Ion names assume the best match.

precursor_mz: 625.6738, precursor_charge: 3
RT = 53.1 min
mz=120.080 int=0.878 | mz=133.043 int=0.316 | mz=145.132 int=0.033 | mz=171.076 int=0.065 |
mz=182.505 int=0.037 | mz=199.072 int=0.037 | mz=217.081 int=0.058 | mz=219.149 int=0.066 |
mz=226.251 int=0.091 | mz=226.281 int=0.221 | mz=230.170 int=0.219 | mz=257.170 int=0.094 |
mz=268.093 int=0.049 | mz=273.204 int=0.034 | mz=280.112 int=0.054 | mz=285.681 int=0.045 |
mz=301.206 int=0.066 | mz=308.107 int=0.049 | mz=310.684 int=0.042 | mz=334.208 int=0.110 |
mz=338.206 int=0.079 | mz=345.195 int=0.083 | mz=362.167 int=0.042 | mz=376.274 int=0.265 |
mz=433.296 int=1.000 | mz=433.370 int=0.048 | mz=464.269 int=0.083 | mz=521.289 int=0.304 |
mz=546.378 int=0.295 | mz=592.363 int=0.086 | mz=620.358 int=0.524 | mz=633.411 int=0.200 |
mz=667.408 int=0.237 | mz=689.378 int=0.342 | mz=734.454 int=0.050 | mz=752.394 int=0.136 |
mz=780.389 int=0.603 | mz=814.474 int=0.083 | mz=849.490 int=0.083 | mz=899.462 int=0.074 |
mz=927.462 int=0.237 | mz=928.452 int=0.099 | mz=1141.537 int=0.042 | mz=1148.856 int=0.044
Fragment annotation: y1 +K[TMT6plex] at 376.274, y2 +G at 433.296, y3 +L at 546.378, y4 +S at 633.411, y5 +T at 734.454, y6 +D at 849.490, b1 +[TMT6plex]-A at 301.206, b2 +Y at 464.269, b3 +G at 521.289, b4 +V at 620.358, b5 +C[Carbamidomethyl] at 780.389, b6 +F at 927.462, a4 at 592.363, a5 at 752.394, a6 at 899.462, int. DT-H2O at 199.072, int. DT at 217.081, int. C[Carbamidomethyl]F-CO at 280.112, int. C[Carbamidomethyl]F at 308.107, int. FVD at 362.167, imm(F) at 120.080, imm(C(cam)) at 133.043, intact tag at 230.170
Candidates:
1) [TMT6plex]-AYGVC[Carbamidomethyl]FVDTSLGK[TMT6plex], 99%
Chemical formula: C79[13C]8H137N17[15N]2O24S; Precursor mass error: -1.0 ppm; Cleavages seen: 12 of 12; From protein: DNA mismatch repair protein Msh6 (MSH6, P52701); Protein's organism: Homo sapiens; Residues whose order the peaks leave open: none

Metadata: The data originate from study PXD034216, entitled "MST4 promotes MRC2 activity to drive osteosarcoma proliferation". Biological source: Homo sapiens. Proteins were cut into peptides with trypsin. Fragment spectra were generated by HCD and measured on Orbitrap Fusion.